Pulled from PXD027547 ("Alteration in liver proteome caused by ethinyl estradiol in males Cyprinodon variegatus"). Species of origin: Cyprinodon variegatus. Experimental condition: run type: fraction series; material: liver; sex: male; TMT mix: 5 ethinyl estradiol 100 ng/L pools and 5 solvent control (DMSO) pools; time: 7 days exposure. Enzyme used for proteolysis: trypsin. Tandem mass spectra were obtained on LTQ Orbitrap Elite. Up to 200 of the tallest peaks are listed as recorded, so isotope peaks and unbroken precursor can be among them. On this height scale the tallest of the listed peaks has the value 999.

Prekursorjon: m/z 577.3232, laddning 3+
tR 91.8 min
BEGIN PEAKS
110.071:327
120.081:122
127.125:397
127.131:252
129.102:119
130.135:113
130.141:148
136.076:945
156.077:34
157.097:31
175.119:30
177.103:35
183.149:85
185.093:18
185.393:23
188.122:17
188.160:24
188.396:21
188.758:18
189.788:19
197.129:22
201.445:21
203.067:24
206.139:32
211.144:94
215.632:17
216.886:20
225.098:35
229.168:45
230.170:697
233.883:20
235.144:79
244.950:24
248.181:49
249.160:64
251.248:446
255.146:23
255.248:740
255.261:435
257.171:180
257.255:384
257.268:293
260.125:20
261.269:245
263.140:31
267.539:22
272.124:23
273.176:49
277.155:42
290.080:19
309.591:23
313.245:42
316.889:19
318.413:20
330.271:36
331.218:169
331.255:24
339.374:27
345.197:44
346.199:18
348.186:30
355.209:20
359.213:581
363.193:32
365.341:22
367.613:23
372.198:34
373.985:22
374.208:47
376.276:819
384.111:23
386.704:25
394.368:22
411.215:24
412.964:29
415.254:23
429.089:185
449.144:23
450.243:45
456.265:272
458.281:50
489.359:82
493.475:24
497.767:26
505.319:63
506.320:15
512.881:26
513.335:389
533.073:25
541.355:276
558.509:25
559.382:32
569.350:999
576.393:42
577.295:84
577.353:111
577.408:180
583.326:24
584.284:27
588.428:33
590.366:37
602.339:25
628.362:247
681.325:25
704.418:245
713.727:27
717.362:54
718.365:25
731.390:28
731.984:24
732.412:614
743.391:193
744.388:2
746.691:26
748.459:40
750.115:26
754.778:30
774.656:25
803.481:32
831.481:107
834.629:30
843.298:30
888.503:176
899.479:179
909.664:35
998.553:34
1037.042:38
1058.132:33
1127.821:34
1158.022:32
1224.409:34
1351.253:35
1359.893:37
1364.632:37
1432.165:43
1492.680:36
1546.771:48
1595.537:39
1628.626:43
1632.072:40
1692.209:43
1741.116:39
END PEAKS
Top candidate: (tmt)-EPLYVGVDDHK(tmt)
Probability correct: 99%
Other candidates: none
Molecular formula: C73[13C]8H126N16[15N]2O23
Calculated monoisotopic mass: 1728.9452 Da
Bonds covered: 10 of 10
Protein's organism: Cyprinodon variegatus
Neutral mass: 1728.948 Da
Order taken from the database: none
Identified fragments: b(3) at 569.350, imm Y at 136.076, y(1) at 376.276, cleaved tag at 230.170, b(4) at 732.412, b(1) at 359.213, tag reporter at 127.125, y(2) at 513.335, imm H at 110.071, a(3) at 541.355, b(2) at 456.265, tag reporter at 127.131, y(3) at 628.362, a(4) at 704.418, y(4) at 743.391, y(2)(2+) at 257.171, y(6) at 899.479, b(6) at 888.503, a(1) at 331.218, tag reporter at 130.141, internal-VG-CO at 129.102, tag reporter at 130.135, b(5) at 831.481, internal-PL at 211.144, internal-PL-CO at 183.149, internal-YV-CO at 235.144, internal-LY-CO at 249.160, internal-PLY at 374.208, y(6)(2+) at 450.243, internal-LY at 277.155, y(7) at 998.553, y(4)(2+) at 372.198, y(4)-H2O(2+) at 363.193, a(5) at 803.481, internal-VG at 157.097, internal-YV at 263.140, internal-GVD at 272.124, y(4)+i at 744.388